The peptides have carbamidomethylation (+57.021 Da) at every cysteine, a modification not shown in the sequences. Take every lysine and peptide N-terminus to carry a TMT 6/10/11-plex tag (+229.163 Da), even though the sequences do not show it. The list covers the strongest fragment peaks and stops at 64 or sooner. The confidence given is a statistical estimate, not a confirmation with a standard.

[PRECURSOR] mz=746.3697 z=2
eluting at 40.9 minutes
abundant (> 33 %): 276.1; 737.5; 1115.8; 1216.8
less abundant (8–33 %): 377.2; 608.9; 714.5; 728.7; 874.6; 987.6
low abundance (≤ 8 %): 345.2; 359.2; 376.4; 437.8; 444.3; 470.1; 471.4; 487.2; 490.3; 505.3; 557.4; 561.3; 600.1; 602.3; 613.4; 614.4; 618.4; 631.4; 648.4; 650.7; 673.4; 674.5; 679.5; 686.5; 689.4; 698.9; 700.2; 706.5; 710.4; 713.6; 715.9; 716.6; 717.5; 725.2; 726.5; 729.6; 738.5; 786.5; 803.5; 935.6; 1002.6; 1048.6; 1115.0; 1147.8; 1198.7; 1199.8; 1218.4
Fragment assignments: 276.1 = y2+ +PC, 377.2 = y3+ +T, 505.3 = y4+ +Q, 618.4 = y5+ +L, 874.6 = b6+, 987.6 = b7+ +L, 1115.8 = b8+ +Q, 1216.8 = b9+ +T, 487.2 = y4-H2O+, 1199.8 = b9-NH3+, 737.5 = prec-H2O++
Sequences that fit:
- ETTQNALQTPC, probability 0.99
Modifications: only the fixed ones | Chemical formula: C58[13C]4H103N16[15N]O23S | Theoretical neutral mass: 1490.7238 Da | Mass error: +0.7 ppm | Share of listed intensity explained: 69% | Protein's organism: Homo sapiens | Observed mass: 1490.725 Da | Cleavage: one end was not made by the enzyme

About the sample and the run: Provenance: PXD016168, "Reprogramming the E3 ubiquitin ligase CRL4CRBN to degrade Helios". Sample source (organism): Homo sapiens. Peptides were produced with trypsin as the protease. Acquired on Orbitrap Fusion Lumos with CID. Low-resolution MS/MS; allow 0.5 m/z on fragment masses.